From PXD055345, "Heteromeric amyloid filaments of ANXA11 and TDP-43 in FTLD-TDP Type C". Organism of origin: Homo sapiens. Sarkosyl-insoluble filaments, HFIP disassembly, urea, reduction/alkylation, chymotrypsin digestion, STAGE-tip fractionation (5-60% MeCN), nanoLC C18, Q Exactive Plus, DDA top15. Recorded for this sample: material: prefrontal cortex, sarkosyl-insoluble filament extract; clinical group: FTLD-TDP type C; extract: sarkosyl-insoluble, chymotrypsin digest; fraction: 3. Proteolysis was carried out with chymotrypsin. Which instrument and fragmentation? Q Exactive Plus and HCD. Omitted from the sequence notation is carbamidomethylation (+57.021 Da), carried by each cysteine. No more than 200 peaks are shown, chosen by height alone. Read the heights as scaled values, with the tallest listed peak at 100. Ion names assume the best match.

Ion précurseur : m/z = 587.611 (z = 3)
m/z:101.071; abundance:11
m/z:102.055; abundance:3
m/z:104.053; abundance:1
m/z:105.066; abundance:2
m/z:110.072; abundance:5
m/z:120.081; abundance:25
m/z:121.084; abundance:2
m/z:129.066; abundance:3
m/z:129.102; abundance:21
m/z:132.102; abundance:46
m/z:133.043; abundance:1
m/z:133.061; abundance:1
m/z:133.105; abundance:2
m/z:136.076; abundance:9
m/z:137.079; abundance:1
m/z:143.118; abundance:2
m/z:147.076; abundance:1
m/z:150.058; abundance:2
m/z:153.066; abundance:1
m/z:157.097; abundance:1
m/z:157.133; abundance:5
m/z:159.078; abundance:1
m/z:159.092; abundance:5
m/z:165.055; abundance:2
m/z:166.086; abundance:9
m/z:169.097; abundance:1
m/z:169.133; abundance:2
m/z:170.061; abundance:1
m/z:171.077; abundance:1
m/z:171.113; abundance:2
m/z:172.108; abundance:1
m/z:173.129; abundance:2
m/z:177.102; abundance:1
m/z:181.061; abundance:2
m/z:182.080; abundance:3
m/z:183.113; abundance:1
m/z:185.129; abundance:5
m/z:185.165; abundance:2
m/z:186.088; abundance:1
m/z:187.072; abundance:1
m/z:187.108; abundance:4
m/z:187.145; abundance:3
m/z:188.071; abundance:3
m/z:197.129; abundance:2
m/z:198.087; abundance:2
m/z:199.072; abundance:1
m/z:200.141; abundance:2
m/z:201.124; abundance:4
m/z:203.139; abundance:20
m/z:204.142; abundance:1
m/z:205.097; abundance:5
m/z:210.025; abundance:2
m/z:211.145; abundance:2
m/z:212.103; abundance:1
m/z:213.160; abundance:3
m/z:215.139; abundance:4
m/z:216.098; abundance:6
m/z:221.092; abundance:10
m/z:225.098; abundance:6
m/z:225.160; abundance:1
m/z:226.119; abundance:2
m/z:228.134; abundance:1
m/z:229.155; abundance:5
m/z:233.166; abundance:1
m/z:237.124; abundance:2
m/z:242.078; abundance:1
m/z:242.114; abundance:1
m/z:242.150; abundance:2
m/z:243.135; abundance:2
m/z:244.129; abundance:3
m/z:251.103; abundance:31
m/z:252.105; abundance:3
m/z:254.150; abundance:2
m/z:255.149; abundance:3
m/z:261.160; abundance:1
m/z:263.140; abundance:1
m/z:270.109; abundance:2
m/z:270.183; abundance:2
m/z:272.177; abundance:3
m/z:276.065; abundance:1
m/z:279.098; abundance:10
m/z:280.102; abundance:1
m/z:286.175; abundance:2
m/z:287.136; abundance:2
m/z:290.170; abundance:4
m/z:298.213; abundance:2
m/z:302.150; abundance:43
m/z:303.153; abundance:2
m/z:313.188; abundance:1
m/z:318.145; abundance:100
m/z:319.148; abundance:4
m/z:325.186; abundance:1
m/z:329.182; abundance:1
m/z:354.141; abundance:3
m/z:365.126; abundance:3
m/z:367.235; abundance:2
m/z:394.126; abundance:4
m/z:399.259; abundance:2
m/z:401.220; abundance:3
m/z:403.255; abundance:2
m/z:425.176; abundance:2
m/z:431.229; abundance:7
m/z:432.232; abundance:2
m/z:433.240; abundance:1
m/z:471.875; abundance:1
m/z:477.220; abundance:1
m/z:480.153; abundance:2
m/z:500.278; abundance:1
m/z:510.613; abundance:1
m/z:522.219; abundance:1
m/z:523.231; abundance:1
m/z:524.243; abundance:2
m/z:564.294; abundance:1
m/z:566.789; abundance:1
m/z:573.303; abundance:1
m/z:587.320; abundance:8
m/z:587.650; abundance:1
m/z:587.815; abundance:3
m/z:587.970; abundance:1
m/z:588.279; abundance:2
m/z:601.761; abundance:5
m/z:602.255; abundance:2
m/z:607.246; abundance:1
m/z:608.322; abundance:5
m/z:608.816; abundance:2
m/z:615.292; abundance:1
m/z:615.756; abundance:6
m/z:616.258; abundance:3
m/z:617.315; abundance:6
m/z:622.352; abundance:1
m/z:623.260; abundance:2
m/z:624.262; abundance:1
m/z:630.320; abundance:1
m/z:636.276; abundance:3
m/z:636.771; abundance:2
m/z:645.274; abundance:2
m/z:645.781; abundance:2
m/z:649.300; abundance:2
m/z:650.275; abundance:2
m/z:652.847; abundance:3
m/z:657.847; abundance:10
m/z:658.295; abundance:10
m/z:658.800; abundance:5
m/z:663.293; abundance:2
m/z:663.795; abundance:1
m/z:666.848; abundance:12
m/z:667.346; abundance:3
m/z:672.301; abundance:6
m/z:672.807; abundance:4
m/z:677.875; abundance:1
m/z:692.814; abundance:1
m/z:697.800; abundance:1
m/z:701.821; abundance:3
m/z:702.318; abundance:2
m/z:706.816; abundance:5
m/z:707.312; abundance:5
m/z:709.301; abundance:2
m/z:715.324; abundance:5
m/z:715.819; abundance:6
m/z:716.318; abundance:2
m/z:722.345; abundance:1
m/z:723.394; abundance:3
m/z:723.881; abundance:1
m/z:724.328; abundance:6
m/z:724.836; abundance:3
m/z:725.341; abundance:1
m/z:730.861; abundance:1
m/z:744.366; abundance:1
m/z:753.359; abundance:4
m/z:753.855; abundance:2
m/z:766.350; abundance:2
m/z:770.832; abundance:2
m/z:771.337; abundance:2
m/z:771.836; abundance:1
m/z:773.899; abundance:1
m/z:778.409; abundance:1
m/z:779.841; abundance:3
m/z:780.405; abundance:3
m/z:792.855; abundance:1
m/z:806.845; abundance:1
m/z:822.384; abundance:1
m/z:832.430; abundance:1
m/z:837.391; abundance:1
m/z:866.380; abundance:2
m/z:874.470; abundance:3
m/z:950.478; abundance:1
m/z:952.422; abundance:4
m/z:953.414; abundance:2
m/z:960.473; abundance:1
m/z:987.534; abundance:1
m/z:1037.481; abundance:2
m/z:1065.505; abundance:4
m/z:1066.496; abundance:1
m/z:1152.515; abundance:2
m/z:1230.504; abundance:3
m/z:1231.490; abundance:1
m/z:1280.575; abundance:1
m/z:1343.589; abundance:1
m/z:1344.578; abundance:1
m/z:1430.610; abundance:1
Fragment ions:
- y1, 132.102
- y2, 203.139
- b2, 279.098
- b3, 394.126
- b4, 522.219
- b5, 623.260
- b7, 866.380
- b10, 1230.504
- b10^2, 615.756
- b11, 1343.589
- b11^2, 672.301
- b12, 1430.610
- b12^2, 715.819
- b13^2, 779.841
- y2-H2O, 185.129
- y3-H2O, 313.188
- b10-NH3^2, 607.246
- b11-H2O^2, 663.293
- b12-H2O^2, 706.816
- b13-H2O^2, 770.832
- b14-NH3^2, 806.845
- a2, 251.103
- internal SQA, 287.136
- internal LSQ, 329.182
- internal CGF, 365.126
- internal DCGF, 480.153
- imm Q, 101.071
- imm F, 120.081
- imm C(cam), 133.043
- imm Y, 136.076
- imm F isotope, 121.084
- y1 isotope, 133.105
- imm Y isotope, 137.079
- y2 isotope, 204.142
- a2 isotope, 252.105
- b2 isotope, 280.102
- b10^2 isotope, 616.258
- b5 isotope, 624.262
- b11-H2O^2 isotope, 663.795
- b11^2 isotope, 672.807
- b12-H2O^2 isotope, 707.312
- b12^2 isotope, 716.318
- b13-H2O^2 isotope, 771.337
- b13-H2O^2 2nd isotope, 771.836
Assignment: DYDKTKDCGFLSQAL, 99%
Mods: only the fixed ones
Molecular formula: C76H117N19O27S
Intensity explained: 31%
Backbone bonds with an ion: 10 of 14
Protein's organism: Homo sapiens